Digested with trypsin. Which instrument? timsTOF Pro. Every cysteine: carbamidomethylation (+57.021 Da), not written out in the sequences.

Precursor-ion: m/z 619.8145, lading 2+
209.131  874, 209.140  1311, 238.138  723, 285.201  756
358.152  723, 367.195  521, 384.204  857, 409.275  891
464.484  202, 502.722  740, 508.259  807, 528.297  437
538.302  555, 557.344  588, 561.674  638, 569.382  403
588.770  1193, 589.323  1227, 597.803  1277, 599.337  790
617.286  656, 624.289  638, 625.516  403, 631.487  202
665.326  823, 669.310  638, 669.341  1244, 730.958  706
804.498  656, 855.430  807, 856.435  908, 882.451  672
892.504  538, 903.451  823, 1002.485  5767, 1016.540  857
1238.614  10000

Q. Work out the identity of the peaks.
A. 538.30 [y4] | 669.34 [y5] | 855.43 [y6] | 1002.49 [y7] | 384.20 [b3] | 209.14 [a2] | 1238.61 [p]

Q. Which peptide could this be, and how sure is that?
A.
1) HVFWMYTVR [high, 99%]

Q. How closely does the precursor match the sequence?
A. Taking 619.8106 as the calculated m/z, the error equals +6.3 ppm.

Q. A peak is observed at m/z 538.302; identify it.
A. The peak at m/z 538.302 is assigned to y4, which represents the last 4 residues (YTVR), charge 1+.